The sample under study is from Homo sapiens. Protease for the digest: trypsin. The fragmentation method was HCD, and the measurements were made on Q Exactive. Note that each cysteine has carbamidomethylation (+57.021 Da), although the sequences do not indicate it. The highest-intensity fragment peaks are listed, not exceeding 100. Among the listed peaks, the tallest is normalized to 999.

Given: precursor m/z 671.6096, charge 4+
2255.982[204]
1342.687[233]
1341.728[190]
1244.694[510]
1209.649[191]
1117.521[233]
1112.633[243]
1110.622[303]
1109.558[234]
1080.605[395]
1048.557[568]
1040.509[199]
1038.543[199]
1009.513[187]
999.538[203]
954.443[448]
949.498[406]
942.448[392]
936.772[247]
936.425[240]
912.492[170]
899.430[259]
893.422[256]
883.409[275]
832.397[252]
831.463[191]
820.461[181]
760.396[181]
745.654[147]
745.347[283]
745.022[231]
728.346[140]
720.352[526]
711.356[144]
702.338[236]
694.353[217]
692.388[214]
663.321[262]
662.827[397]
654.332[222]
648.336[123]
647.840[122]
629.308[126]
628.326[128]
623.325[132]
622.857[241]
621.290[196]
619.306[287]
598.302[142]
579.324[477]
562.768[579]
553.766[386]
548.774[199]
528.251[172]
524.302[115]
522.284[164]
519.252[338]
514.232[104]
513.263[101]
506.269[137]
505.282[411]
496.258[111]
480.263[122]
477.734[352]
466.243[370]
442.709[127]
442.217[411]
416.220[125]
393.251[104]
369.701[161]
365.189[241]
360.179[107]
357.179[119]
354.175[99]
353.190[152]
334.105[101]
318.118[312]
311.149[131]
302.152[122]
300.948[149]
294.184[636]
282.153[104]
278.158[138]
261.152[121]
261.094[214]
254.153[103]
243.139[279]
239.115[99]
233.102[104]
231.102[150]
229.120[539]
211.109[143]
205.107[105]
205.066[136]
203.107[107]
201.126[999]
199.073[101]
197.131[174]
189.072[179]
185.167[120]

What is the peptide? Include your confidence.
- THSHSAVYATSLSPPVVEQIITSMK (confident)

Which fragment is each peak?
294.184 = int PPV, 562.768 = b11-18^2+, 1048.557 = y9, 720.352 = b7, 1244.694 = y11, 579.324 = y5, 954.443 = b9, 949.498 = y8, 662.827 = b13-18^2+, 466.243 = y8-18^2+, 477.734 = b9^2+, 519.252 = b10-18^2+, 619.306 = b12-18^2+, 883.409 = b8, 622.857 = y11^2+, 365.189 = y3, 936.425 = b9-18, 702.338 = b7-18, 1109.558 = b21^2+, 692.388 = y6, 1341.728 = y12, 820.461 = y7, 528.251 = b10^2+, 711.356 = b14-18^2+, 278.158 = y2, 357.179 = int VEQ, 393.251 = int PPVV, 239.115 = b2

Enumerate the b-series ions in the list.
b2, b7, b8, b9, b10 and b21.

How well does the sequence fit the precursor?
The calculated m/z comes out at 671.5995, for an error of +15.1 ppm.

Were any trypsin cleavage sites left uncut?
Count: 0.